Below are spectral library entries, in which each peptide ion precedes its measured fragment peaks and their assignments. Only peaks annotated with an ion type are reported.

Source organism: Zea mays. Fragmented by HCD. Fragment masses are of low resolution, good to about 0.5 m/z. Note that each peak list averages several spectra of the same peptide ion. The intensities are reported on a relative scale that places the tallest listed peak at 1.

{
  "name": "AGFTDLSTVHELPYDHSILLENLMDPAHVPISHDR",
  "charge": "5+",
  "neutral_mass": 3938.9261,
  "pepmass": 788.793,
  "mz": [136.09,175.15,377.30,514.38,565.07,688.07,724.51,725.52,801.70,823.52,824.55,890.84,960.62,961.64,979.39,1035.90,1049.16,1079.38,1128.65,1129.66,1335.46],
  "intensity": [0.100,0.141,0.059,0.054,0.298,0.071,1.000,0.408,0.089,0.189,0.097,0.109,0.113,0.066,0.160,0.086,0.050,0.071,0.248,0.161,0.058],
  "label": ["imm(Y)","y1","b4","y4","y10++","y12++","y6","y6 isotope","y14++","y7","y7 isotope","y23+++","y8","y8 isotope","y17++","y18++","b19++","y19++","y10","y10 isotope","y23++"]
}
Assignment confidence: confident

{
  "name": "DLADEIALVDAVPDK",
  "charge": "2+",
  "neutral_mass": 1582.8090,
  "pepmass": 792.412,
  "mz": [229.18,244.19,245.16,262.20,300.17,341.26,397.28,415.28,529.39,530.40,544.35,644.42,657.43,710.44,728.44,729.48,743.50,744.53,841.54,856.57,857.58,927.65,928.62,1040.70,1041.69,1284.76],
  "intensity": [0.836,0.139,0.304,0.375,0.431,0.246,0.138,0.288,0.418,0.094,0.529,0.667,0.196,0.136,0.341,0.110,0.550,0.185,0.162,0.474,0.160,1.000,0.392,0.393,0.221,0.188],
  "label": ["b2","y2-H2O","y2-NH3","y2","b3","y3-H2O","b4-H2O","b4","y5","y5 isotope","b5","y6","b6","b7-H2O","b7","b7 isotope","y7","y7 isotope","b8","y8","y8 isotope","y9","y9 isotope","y10","y10 isotope","y12"]
}
Assignment confidence: confident